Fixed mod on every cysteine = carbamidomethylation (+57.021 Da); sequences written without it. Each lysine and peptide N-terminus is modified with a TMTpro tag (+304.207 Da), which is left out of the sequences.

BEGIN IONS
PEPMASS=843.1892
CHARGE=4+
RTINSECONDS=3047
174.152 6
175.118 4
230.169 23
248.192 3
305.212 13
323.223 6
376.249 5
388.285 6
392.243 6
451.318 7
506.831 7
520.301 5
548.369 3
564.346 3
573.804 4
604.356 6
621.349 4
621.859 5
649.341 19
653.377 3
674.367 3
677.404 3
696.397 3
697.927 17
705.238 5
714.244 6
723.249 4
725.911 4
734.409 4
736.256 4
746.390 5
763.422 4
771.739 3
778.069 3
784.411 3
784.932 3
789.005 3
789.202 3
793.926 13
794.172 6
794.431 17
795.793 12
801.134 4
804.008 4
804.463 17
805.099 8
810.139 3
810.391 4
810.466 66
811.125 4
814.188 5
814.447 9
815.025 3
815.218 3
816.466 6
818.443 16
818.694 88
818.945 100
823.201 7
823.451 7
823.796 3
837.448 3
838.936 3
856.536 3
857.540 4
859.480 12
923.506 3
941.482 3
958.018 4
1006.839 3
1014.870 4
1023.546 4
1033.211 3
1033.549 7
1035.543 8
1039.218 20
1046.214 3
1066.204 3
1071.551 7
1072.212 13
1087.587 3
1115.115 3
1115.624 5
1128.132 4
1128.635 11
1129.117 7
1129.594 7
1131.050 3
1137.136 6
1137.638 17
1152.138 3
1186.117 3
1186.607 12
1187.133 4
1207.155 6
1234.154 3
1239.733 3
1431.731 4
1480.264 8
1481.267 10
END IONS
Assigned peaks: 451.318 [y_1 +K], 506.831 [y_3(2+) +KE], 564.346 [y_4(2+) +D], 621.859 [y_5(2+) +D], 392.243 [b_1 +S], 520.301 [b_2 +Q], 649.341 [b_3 +E], 746.390 [b_4 +P], 859.480 [b_5 +I], 1071.551 [b_7 +PD], 923.506 [b_11(2+)], 763.422 [y_8-H3PO4(2+)], 1207.155 [y_13-H3PO4(2+)], 958.018 [b_12-H3PO4(2+)], 621.349 [a_3], 818.694 [parent-H3PO4(4+)], 838.936 [parent-NH3(4+)], 305.212 [tag ion], 818.945 [parent-H3PO4(4+) isotope]
Shortlist:
#1 SQEPIPDDQKVS[Phospho]DDDKEK (prob. 0.99)
Modified residues: phosphorylation on S12; Precursor mass error: -6.5 ppm; Explained intensity: 35%; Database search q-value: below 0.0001; Stretches of unproven order: P6-D7, D8-V11, S12-D13, K16-E17

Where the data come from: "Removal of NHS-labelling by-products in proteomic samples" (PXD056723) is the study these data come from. Species in the dataset: Homo sapiens and Bos taurus. Sample conditions: strain: Expi293; material: cell line tryptic peptides; treatment: pooled quench conditions; extract: phosphopeptide enriched (Zr IMAC); pooled channels: Tris, hydroxylamine, methylamine quench. Enzyme: trypsin. Instrument used: Orbitrap Ascend. Fragmentation used: HCD.